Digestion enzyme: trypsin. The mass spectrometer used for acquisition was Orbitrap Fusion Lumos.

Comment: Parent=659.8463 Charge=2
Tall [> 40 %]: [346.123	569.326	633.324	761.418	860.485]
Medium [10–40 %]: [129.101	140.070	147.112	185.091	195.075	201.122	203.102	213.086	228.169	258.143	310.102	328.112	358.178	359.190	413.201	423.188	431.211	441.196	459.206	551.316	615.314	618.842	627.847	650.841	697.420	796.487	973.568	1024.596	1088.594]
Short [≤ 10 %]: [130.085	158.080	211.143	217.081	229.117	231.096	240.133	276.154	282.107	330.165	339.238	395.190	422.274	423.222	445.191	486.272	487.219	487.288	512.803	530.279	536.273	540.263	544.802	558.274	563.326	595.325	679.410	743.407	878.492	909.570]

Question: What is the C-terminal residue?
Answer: The residue is lysine (K).

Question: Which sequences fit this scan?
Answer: ETDIVKPLM(+15.99)EK, probability 0.99

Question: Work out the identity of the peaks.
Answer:
147.11 → y1
276.15 → y2
423.19 → y3
536.27 → y4
633.32 → y5
761.42 → y6
860.49 → y7
973.57 → y8
487.29 → y8^2
1088.59 → y9
544.80 → y9^2
595.33 → y10^2
231.10 → b2
346.12 → b3
459.21 → b4
558.27 → b5
129.10 → y1-H2O
130.09 → y1-NH3
258.14 → y2-H2O
359.19 → y3-CH4SO
569.33 → y5-CH4SO
615.31 → y5-H2O
697.42 → y6-CH4SO
743.41 → y6-H2O
796.49 → y7-CH4SO
909.57 → y8-CH4SO
1024.60 → y9-CH4SO
512.80 → y9-CH4SO^2
563.33 → y10-CH4SO^2
213.09 → b2-H2O
328.11 → b3-H2O
441.20 → b4-H2O
540.26 → b5-H2O
878.49 → b8-H2O
203.10 → a2
431.21 → a4
530.28 → a5
627.85 → parent-CH4SO^2
650.84 → parent-H2O^2
201.12 → internal-DI-CO
211.14 → internal-PL
217.08 → internal-TD
228.17 → internal-VK
229.12 → internal-DI
330.17 → internal-TDI
339.24 → internal-KPL
358.18 → internal-PLM(+15.99)
486.27 → internal-KPLM(+15.99)
487.22 → internal-PLM(+15.99)E

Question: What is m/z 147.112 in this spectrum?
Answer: The peak at m/z 147.112 comes from y1, that is, the last residue (K), charge 1+.

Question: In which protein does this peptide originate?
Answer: Outer membrane chaperone Skp (OmpH) (Fjoh_1688, A5FJA1), residues 116 to 126.

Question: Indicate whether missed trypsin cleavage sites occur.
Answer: No site was missed.

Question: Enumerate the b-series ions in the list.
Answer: b2, b3, b4 and b5.